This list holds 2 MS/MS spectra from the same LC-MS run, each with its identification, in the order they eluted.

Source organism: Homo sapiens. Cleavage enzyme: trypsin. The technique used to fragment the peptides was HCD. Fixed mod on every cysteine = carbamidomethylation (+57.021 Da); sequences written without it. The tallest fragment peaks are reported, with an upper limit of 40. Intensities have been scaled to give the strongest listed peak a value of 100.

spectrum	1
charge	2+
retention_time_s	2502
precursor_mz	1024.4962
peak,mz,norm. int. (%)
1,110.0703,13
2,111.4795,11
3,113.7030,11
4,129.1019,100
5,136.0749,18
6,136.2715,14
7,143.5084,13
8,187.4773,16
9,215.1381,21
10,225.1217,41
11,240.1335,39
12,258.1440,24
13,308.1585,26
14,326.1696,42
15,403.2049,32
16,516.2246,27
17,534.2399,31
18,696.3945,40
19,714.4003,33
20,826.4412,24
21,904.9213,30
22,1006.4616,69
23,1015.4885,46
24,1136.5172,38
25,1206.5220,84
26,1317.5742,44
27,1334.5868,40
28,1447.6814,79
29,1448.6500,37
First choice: ELTEKLQAETEELEEEK
Match probability: 0.90
Formula: C86H142N20O37 | Protein: Fos-related antigen 2 (FOSL2, P15408) | Location: 147-163 | Neutral mass: 2046.978 Da
Assigned peaks:
| m/z | ion |
|---|---|
| 534.2399 | y4 |
| 1006.4616 | y8 |
| 1206.5220 | y10 |
| 1334.5868 | y11 |
| 1447.6814 | y12 |
| 714.4003 | b6 |
| 129.1019 | y1-H2O |
| 258.1440 | y2-H2O |
| 516.2246 | y4-H2O |
| 1317.5742 | y11-NH3 |
| 225.1217 | b2-H2O |
| 326.1696 | b3-H2O |
| 696.3945 | b6-H2O |
| 215.1381 | a2 |
| 1015.4885 | p-H2O++ |

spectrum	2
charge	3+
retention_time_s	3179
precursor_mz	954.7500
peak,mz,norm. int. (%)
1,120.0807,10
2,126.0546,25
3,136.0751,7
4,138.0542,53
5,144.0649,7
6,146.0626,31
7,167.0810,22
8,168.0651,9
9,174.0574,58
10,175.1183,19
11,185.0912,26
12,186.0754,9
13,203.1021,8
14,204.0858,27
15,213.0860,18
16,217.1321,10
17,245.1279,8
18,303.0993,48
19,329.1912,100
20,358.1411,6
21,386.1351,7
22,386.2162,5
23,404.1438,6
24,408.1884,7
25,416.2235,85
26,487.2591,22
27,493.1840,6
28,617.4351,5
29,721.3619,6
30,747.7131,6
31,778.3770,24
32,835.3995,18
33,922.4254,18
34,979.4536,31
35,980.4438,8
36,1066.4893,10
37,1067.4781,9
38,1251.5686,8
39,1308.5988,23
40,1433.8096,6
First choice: [Carbamyl]-METPFYGDEALSGLGGGASGSGGSFASPGR
Match probability: 0.90
Formula: C121H180N34O45S | Protein: Transcription factor JunD (JUND, P17535) | Location: 1-30 | Neutral mass: 2861.228 Da
Assigned peaks:
| m/z | ion |
|---|---|
| 175.1183 | y1 |
| 329.1912 | y3 |
| 416.2235 | y4 |
| 487.2591 | y5 |
| 721.3619 | y7 |
| 778.3770 | y8 |
| 835.3995 | y9 |
| 922.4254 | y10 |
| 979.4536 | y11 |
| 1066.4893 | y12 |
| 1251.5686 | y15 |
| 1308.5988 | y16 |
| 167.0810 | internal SP-H2O |
| 185.0912 | internal SP |
| 217.1321 | internal PF-CO |
| 245.1279 | internal PF |
| 408.1884 | internal PFY |
| 120.0807 | imm(F) |
| 136.0751 | imm(Y) |